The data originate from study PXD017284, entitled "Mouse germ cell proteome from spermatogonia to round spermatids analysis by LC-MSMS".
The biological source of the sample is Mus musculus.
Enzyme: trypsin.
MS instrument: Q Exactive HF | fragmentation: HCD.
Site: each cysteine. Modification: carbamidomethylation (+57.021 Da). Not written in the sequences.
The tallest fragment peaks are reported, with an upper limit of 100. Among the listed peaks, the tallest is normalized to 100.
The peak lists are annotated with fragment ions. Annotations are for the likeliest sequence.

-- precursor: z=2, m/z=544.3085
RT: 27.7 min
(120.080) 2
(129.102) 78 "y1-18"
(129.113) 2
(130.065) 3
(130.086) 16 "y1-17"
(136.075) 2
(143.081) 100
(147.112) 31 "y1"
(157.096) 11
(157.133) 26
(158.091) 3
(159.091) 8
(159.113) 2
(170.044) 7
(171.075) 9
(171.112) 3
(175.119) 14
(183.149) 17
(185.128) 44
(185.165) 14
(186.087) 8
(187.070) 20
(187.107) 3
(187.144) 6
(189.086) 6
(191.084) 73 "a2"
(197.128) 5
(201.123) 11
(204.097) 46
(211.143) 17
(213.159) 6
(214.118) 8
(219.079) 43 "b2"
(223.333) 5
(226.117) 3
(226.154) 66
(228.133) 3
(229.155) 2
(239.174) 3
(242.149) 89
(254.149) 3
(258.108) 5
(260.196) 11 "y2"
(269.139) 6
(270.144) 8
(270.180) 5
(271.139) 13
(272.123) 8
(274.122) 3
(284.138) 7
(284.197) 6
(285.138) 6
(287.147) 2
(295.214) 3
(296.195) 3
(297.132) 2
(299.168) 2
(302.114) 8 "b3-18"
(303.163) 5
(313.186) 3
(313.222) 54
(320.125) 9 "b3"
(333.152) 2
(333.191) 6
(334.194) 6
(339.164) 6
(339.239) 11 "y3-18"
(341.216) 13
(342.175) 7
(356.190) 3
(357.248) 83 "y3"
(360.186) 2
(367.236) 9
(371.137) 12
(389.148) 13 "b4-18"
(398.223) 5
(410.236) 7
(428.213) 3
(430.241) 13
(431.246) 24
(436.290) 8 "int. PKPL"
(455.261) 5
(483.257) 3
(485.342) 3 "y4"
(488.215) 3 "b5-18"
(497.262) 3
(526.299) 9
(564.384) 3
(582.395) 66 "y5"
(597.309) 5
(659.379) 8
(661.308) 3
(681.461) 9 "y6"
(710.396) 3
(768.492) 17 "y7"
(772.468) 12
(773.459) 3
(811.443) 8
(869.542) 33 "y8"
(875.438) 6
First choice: SMTSVPKPLK 99%
PTMs: none; Precursor error: -7.6 ppm; Intensity explained: 36%; Backbone bonds with an ion: 8 of 9; From protein: 26S proteasome non-ATPase regulatory subunit 2 (Psmd2, Q8VDM4); Position in protein: 88-97; Organism: Mus musculus; Neutral mass: 1086.602 Da; Specificity: one end was not made by the enzyme; Residues whose order the peaks leave open: S1-M2